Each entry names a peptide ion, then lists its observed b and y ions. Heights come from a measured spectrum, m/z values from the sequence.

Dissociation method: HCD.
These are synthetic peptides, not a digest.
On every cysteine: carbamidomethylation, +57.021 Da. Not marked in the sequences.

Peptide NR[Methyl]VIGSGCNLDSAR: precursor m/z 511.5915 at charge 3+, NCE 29
175.119 12 y_1
192.621 1 b_3++
246.156 9 y_2
285.167 9 b_2
321.190 2 b_6++
333.188 49 y_3
349.701 7 b_7++
384.235 21 b_3
418.190 7 y_7++
429.716 4 b_8++
448.215 100 y_4
486.738 4 b_9++
497.319 35 b_4
543.280 15 b_10++
554.341 26 b_5
561.299 48 y_5
641.373 23 b_6
675.342 56 y_6
698.394 47 b_7
835.373 8 y_7
858.425 21 b_8
892.394 6 y_8
972.468 23 b_9
1036.448 2 y_10

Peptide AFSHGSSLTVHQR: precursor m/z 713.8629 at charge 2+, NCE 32
175.119 11 y_1
219.113 9 b_2
303.178 8 y_2
306.145 4 b_3
440.236 20 y_3
443.204 9 b_4
492.765 4 y_9++
500.225 8 b_5
539.305 9 y_4
561.294 55 y_10++
604.810 35 y_11++
640.353 16 y_5
678.344 11 y_12++
753.437 6 y_6
840.469 15 y_7
927.501 27 y_8
984.522 100 y_9
1121.581 12 y_10
1208.613 9 y_11

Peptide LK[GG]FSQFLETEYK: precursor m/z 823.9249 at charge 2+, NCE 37
147.113 45 y_1
310.176 100 y_2
356.229 32 b_2
439.219 22 y_3
503.298 43 b_3
540.266 78 y_4
590.330 9 b_4
669.309 57 y_5
782.393 44 y_6
865.457 17 b_6
929.461 43 y_7
1057.520 10 y_8
1144.552 66 y_9
1291.620 81 y_10

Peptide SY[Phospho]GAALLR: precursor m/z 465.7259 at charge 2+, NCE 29
175.119 9 y_1
288.203 8 y_2
331.069 25 b_2
388.090 12 b_3
401.287 11 y_3
459.128 5 b_4
472.324 21 y_4
530.165 1 b_5
543.361 13 y_5
600.383 100 y_6
843.412 17 y_7

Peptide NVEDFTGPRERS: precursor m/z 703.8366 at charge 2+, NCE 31
214.119 18 b_2
262.151 10 y_2
343.161 4 b_3
351.188 3 y_6++
391.194 4 y_3
401.712 4 y_7++
458.188 6 b_4
475.246 100 y_8++
532.760 24 y_9++
597.281 7 y_10++
605.257 2 b_5
644.347 1 y_5
646.815 7 y_11++
651.315 18 b_11++
701.369 2 y_6
706.304 1 b_6
802.417 3 y_7
949.485 2 y_8
1016.480 3 b_9
1064.512 3 y_9
1145.522 5 b_10
1193.555 3 y_10

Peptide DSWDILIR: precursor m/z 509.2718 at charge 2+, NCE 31
175.119 23 y_1
203.066 12 b_2
288.203 16 y_2
389.146 3 b_3
401.287 35 y_3
408.242 2 y_6++
504.173 8 b_4
514.371 50 y_4
629.398 100 y_5
815.477 40 y_6
902.509 2 y_7

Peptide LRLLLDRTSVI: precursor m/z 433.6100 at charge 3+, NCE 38
132.102 100 y_1
231.170 3 y_2
270.192 20 b_2
383.277 14 b_3
440.790 33 b_7++
491.314 18 b_8++
496.361 23 b_4
534.830 69 b_9++
575.351 5 y_5
584.364 4 b_10++
609.445 12 b_5
690.378 9 y_6
724.472 33 b_6
1068.652 5 b_9

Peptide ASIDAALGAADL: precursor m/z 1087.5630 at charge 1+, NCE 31
159.076 12 b_2
247.129 12 y_2
318.166 18 y_3
387.187 50 b_4
389.203 10 y_4
446.225 12 y_5
458.225 80 b_5
529.262 100 b_6
559.309 42 y_6
630.346 14 y_7
642.346 20 b_7
699.367 42 b_8
770.404 28 b_9

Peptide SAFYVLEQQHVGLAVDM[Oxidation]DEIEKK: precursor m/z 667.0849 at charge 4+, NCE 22
147.113 3 y_1
159.076 22 b_2
275.208 3 y_2
306.145 32 b_3
454.723 1 y_7++
469.208 13 b_4
568.277 10 b_5
619.312 8 y_16+++
662.326 29 y_17+++
681.361 4 b_6
682.342 4 y_12++
700.021 68 y_18+++
731.877 3 y_13++
733.044 97 y_19+++
787.398 100 y_20+++
800.406 4 y_14++
836.421 67 y_21+++
860.100 3 y_22+++
864.435 4 y_15++
908.439 1 y_7
928.465 3 y_16++
992.986 5 y_17++
1049.528 6 y_18++

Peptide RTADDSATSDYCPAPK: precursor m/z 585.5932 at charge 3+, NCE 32
147.113 10 y_1
244.166 76 y_2
286.647 1 y_5++
315.203 9 y_3
323.643 3 b_6++
329.193 5 b_3
359.162 2 b_7++
368.178 5 y_6++
409.686 15 b_8++
412.255 66 y_4
444.220 22 b_4
469.208 3 y_8++
519.732 3 y_9++
555.250 5 y_10++
559.247 57 b_5
572.286 35 y_5
592.247 2 b_11++
646.279 72 b_6
717.316 100 b_7
735.349 53 y_6
818.364 16 b_8
850.376 50 y_7
905.396 3 b_9
937.408 55 y_8
1020.423 21 b_10
1038.456 22 y_9
1109.493 1 y_10
1183.486 4 b_11
1343.517 2 b_12

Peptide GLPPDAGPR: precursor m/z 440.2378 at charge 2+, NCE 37
171.113 5 b_2
175.119 12 y_1
272.172 1 y_2
306.659 53 y_6++
329.193 4 y_3
355.185 56 y_7++
400.230 67 y_4
515.257 32 y_5
612.310 100 y_6
709.363 28 y_7